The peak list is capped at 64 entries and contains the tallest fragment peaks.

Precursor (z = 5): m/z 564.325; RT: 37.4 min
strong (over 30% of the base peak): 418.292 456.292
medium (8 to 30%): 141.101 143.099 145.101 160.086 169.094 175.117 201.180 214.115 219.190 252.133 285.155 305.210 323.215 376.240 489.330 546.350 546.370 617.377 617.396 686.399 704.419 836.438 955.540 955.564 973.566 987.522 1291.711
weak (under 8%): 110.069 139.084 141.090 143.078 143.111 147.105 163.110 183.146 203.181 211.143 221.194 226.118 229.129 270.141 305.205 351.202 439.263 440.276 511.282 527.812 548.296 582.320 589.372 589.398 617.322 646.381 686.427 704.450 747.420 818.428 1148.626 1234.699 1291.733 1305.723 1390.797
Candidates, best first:
1) [iTRAQ8plex]-LAGASPATVAAAAAVGSGSK[iTRAQ8plex]DPLAR - 90%
PTMs: an iTRAQ 8-plex tag on the N-terminus and an iTRAQ 8-plex tag on K20 | Cleavages seen: 11 of 24 | Species: Mus musculus
Peak assignments:
* 456.292 = y4
* 418.292 = b1
* 546.350 = b3
* 489.330 = b2
* 955.540 = b8-H2O
* 704.419 = b5
* 175.117 = y1
* 617.396 = b4
* 252.133 = int(PAT-H2O)
* 305.210 = cleaved tag
* 169.094 = int(PA)
* 141.101 = int(PA-CO)
* 973.566 = b8
* 285.155 = int(AAAA)
* 270.141 = int(PAT)
* 439.263 = y4-NH3
* 1291.733 = y10
* 183.146 = int(PL-CO)
* 686.427 = b5-H2O
* 211.143 = int(PL)
* 589.398 = a4
* 1234.699 = y9
* 1390.797 = y11
* 229.129 = y2-NH3
* 511.282 = int(PATVAA)

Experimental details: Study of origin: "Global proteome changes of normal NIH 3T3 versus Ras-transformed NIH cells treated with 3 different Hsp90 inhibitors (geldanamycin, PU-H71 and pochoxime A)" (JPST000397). Taxon: Mus musculus. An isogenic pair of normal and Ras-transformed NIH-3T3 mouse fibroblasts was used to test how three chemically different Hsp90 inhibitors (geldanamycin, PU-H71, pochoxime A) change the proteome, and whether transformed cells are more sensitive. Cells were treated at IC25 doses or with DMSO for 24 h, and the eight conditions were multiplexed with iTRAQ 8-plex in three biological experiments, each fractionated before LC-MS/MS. The sample: material: cultured fibroblast cells; time: 24 h treatment; medium: DMEM with 10% fetal bovine serum; mixed in run: normal NIH-3T3 and Ras-transformed NIH-3T3 cells treated with vehicle (DMSO), geldanamycin, PU-H71 or pochoxime A. The digestion used trypsin. The instrument used was TripleTOF 5600.